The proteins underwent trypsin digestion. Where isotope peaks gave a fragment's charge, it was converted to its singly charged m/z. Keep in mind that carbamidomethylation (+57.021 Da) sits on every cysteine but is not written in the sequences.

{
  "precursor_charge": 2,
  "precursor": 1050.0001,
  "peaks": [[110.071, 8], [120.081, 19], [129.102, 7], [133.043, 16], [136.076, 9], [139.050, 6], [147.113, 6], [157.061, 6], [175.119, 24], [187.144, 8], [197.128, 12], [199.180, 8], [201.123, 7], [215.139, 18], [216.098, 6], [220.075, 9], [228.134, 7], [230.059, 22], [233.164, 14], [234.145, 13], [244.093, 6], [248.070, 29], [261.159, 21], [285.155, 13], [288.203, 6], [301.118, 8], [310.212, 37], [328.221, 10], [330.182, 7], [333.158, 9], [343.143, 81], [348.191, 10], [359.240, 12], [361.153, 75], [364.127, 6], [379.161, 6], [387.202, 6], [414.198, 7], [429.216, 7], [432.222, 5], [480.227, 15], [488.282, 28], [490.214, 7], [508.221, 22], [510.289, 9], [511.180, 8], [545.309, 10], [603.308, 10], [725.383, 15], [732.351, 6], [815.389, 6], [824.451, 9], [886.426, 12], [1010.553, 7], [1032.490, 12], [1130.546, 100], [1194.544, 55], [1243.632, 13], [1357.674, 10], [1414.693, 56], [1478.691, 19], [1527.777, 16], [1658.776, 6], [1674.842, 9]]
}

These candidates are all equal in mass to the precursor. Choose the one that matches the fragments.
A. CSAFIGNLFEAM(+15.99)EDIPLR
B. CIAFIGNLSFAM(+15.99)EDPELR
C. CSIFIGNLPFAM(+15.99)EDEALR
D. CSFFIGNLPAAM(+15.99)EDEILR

CSIFIGNLPFAM(+15.99)EDEALR, option C. b and y ions with a match: 4 for A, 2 for B, 11 for C and 3 for D.

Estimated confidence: firm, 99%
Fragment ions: {"175.119": "y1", "288.203": "y2", "359.240": "y3", "488.282": "y4", "603.308": "y5", "732.351": "y6", "1194.544": "y10", "1478.691": "y13", "248.070": "b2", "361.153": "b3", "508.221": "b4", "815.389": "y7-CH4SO", "886.426": "y8-CH4SO", "1130.546": "y10-CH4SO", "1243.632": "y11-CH4SO", "1357.674": "y12-CH4SO", "1414.693": "y13-CH4SO", "1527.777": "y14-CH4SO", "1674.842": "y15-CH4SO", "230.059": "b2-H2O", "343.143": "b3-H2O", "490.214": "b4-H2O", "133.043": "a1", "220.075": "a2", "333.158": "a3", "480.227": "a4", "201.123": "int. SI", "228.134": "int. NL", "233.164": "int. IF-CO", "261.159": "int. IF", "285.155": "int. IGN", "330.182": "int. SIF-H2O", "348.191": "int. SIF", "432.222": "int. FIGN", "120.081": "immonium F"}